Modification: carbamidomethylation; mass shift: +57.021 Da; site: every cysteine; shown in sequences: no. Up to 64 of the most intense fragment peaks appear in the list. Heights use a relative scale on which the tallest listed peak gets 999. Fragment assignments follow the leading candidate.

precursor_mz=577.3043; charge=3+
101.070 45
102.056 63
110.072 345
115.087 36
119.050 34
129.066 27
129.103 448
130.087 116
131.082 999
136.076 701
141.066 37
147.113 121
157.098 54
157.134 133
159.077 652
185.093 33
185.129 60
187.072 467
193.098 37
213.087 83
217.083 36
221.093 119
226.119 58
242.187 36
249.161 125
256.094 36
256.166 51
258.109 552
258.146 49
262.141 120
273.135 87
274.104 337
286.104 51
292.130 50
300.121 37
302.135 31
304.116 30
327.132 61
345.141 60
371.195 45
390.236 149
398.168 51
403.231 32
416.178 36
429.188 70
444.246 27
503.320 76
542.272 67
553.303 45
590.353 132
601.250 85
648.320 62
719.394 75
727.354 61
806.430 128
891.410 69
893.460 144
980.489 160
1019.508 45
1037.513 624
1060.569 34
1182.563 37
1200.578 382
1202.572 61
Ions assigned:
147.113 → y1
648.320 → y6
1060.569 → y10
429.188 → b4
542.272 → b5
727.354 → b7
129.103 → y1-H2O
130.087 → y1-NH3
258.146 → y2-H2O
273.135 → a2
101.070 → imm Q
102.056 → imm E
110.072 → imm H
136.076 → imm Y
Candidate sequences:
#1 HYGALQGLNKAETAEK: 90%
Modifications: none; Matched intensity: 25%; Protein: 2,3-bisphosphoglycerate-dependent phosphoglycerate mutase (gpmA, A0A0B7GTS8); Observed mass: 1728.891 Da
Probably mixed in: SADAALYGSSSESLKDK (3+), giving b2 159.077, y2 262.141, b3 274.104, b4 345.141, y3 390.236, b5 416.178, y4 503.320, y5 590.353, y6 719.394, y7 806.430, y8 893.460, y9 980.489, y10 1037.513, y11 1200.578

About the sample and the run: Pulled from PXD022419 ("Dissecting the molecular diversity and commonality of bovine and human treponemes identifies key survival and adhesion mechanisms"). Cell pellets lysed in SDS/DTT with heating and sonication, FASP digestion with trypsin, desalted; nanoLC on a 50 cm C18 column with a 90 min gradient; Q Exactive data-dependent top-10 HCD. Conditions of this sample: material: cell pellet. The peptides result from digestion with trypsin. MS used: Q Exactive.